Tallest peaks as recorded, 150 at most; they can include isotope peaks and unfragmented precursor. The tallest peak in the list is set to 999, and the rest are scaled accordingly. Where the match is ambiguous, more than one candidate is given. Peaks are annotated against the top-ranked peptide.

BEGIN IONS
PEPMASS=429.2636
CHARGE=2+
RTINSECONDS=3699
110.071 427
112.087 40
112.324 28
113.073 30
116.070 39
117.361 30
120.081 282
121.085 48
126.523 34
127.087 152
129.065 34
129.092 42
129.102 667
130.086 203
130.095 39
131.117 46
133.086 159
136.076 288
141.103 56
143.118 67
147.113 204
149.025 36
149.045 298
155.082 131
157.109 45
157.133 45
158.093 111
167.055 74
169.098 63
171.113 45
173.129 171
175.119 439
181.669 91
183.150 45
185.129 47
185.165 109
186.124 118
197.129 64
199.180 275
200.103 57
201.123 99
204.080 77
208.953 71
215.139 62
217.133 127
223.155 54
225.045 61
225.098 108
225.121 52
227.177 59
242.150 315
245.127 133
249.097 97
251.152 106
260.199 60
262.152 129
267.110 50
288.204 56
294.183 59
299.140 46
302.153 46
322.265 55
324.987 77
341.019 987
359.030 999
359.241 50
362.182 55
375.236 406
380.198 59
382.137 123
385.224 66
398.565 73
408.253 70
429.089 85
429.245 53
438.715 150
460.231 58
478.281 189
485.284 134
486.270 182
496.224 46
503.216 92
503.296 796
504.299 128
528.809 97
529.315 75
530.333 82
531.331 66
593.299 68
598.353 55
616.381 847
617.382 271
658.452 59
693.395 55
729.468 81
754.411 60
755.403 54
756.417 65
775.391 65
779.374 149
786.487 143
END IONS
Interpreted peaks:
y1	175.119
y2	262.152
y3	375.236
y4	503.296
y5	616.381
y6	729.468
y7	786.487
b2	129.065
b3	242.150
y1-H2O	157.109
y1-NH3	158.093
y2-NH3	245.127
y4-H2O	485.284
y4-NH3	486.270
immonium R-NH3	112.087
y4 isotope	504.299
y5 isotope	617.382
Peptide: AGIIQLSR
Certainty: 99%
Modifications: none
Molecular formula: C37H68N12O11
Calculated monoisotopic mass: 856.5131 Da
Backbone bonds with an ion: 7 of 7
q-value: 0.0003
From protein: Probable short-chain type dehydrogenase/reductase (Rv1941, I6XZC4)
Residues: 159-166
Neutral mass: 856.513 Da
Stretches of unproven order: none

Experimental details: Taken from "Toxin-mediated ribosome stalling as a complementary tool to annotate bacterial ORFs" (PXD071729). Species of origin: Mycobacterium tuberculosis H37Rv. The proteins had been digested by trypsin. Instrument = Orbitrap Eclipse.